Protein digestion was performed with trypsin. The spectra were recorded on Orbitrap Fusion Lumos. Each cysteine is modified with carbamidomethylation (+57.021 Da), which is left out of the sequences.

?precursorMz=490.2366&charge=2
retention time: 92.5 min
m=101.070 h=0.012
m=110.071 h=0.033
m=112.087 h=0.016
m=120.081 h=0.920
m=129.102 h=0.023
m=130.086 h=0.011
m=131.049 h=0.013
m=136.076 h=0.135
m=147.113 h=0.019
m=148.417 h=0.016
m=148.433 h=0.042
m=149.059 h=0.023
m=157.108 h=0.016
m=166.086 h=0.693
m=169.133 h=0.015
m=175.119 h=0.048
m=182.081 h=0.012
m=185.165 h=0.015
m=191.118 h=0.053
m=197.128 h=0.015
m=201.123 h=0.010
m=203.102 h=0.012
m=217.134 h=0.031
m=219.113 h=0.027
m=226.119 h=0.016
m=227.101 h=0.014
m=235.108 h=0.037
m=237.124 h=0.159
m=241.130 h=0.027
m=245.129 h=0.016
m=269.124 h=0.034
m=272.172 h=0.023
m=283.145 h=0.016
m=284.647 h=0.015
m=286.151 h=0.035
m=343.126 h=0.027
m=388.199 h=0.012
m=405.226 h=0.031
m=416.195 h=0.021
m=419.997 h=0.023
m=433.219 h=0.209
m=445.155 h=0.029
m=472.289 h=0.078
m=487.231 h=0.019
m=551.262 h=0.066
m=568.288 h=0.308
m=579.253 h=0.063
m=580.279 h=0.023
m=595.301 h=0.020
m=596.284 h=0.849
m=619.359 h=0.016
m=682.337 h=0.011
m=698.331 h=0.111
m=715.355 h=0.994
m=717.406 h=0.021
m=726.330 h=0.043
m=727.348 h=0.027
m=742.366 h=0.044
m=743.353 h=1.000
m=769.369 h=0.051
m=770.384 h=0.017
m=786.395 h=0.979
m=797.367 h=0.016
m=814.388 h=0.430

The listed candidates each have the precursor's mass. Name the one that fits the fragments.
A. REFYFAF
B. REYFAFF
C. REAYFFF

Choice A, REFYFAF.

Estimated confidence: secure
Peak labels: 112.087 (R-17 immonium), 120.081 (F immonium), 136.076 (Y immonium), 166.086 (y1), 219.113 (y2-18), 237.124 (y2), 269.124 (b2-17), 286.151 (b2), 405.226 (a3), 416.195 (b3-17), 433.219 (b3), 568.288 (a4), 579.253 (b4-17), 596.284 (b4), 715.355 (a5), 726.330 (b5-17), 743.353 (b5), 786.395 (a6), 797.367 (b6-17), 814.388 (b6)